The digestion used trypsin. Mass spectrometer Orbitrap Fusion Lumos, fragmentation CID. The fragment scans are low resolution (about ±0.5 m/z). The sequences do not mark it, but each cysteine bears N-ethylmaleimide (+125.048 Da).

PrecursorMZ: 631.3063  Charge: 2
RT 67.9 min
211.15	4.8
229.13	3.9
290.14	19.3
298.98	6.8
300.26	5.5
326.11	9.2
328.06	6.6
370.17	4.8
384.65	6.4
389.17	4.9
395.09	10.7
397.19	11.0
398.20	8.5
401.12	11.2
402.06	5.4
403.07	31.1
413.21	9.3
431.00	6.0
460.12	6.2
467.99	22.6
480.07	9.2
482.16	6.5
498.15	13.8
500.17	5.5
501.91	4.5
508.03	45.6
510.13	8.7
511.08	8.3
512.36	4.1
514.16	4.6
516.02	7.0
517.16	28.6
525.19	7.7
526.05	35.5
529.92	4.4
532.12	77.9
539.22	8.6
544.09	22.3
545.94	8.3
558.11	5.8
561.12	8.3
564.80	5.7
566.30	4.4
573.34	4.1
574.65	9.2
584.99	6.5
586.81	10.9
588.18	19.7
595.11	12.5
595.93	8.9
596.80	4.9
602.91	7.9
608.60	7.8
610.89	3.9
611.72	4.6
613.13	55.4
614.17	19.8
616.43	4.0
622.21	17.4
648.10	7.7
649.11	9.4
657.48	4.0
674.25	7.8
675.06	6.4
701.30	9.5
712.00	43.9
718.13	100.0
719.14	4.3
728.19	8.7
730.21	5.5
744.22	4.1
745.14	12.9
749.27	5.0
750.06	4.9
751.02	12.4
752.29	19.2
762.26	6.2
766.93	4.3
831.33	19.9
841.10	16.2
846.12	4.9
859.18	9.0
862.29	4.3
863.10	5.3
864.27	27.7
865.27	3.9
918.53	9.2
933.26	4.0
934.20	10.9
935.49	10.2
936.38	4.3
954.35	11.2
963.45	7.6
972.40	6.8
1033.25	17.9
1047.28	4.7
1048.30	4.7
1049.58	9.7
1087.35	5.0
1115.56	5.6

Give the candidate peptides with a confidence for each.
EVDSLWELDR
How sure: firm

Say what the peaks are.
y5 at 718.13; y4 at 532.12; b5-H2O at 526.05; y3 at 403.07; y8^2 at 517.16; b5 at 544.09; y6 at 831.33; y2 at 290.14; y8 at 1033.25; parent-H2O^2 at 622.21; b8-H2O at 954.35; b7 at 859.18; b8 at 972.40; b4 at 431.00; b6 at 730.21; b9 at 1087.35; y4-H2O at 514.16; y5 13C at 719.14

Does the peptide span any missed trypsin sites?
No, none.

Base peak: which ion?
The signal at m/z 718.13 is annotated y5: the last 5 residues (WELDR), charge 1+.

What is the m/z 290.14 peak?
m/z 290.14 = y2; the last 2 residues (DR), charge 1+.

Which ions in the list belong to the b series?
b4, b5, b6, b7, b8 and b9.